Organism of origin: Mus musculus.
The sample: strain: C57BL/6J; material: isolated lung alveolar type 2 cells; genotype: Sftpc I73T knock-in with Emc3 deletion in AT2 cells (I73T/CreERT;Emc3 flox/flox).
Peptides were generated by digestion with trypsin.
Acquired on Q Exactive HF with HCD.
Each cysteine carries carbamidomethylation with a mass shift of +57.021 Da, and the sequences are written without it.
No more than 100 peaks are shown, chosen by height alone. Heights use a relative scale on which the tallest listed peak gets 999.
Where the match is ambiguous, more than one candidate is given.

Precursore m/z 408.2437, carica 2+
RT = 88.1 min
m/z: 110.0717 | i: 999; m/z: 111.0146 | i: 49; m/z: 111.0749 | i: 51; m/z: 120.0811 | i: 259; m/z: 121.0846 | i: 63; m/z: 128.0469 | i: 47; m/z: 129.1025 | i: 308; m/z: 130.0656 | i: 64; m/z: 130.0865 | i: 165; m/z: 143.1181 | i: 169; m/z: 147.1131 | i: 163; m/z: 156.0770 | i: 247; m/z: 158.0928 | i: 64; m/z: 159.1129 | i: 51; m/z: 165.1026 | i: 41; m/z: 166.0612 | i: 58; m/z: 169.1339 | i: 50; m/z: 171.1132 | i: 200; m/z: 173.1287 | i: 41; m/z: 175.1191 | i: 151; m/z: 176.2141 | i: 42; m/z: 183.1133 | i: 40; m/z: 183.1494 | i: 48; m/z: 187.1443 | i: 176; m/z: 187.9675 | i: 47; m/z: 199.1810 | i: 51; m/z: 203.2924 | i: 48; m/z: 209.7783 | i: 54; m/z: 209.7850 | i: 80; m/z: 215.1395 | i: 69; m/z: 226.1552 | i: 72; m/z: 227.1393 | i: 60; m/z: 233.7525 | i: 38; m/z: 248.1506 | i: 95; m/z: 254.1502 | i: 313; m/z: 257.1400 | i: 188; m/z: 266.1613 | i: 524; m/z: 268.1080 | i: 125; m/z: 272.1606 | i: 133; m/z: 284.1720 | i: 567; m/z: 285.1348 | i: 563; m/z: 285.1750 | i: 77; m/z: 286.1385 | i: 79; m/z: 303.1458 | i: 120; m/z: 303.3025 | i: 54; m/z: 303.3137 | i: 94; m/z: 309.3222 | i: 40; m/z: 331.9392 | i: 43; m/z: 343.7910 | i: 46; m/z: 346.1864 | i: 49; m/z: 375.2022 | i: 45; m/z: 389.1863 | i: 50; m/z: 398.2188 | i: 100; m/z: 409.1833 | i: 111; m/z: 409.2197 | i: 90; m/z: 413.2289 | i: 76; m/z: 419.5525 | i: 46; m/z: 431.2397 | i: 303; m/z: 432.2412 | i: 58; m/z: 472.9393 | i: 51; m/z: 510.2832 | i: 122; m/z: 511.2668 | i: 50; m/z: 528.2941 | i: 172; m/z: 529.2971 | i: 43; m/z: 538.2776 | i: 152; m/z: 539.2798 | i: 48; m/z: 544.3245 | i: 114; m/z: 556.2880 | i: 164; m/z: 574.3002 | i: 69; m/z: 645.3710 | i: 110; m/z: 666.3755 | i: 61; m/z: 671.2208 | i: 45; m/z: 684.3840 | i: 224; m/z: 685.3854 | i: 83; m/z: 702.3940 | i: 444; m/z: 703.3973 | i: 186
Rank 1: IGTIFHK
ID confidence: high
PTMs: none | Source protein: Serum paraoxonase/lactonase 3 (Pon3, Q62087) | Species: Mus musculus
Assigned peaks: imm H 110.07; imm H M+1 111.07; imm F 120.08; imm F M+1 121.08; y1-H2O+ 129.10; y1-NH3+ 130.09; a2+ 143.12; y1+ 147.11; b2+ 171.11; internal-TI-CO 187.14; internal-TI 215.14; b3-H2O+ 254.15; internal-FH-CO 257.14; y2-H2O+ 266.16; b3+ 272.16; y2+ 284.17; internal-FH 285.13; y2+ M+1 285.18; internal-FH M+1 286.14; internal-IFH 398.22; y3-H2O+ 413.23; y3+ 431.24; y3+ M+1 432.24; y4+ 544.32; y5+ 645.37; y6-H2O+ 684.38; y6-H2O+ M+1 685.39; y6+ 702.39; y6+ M+1 703.40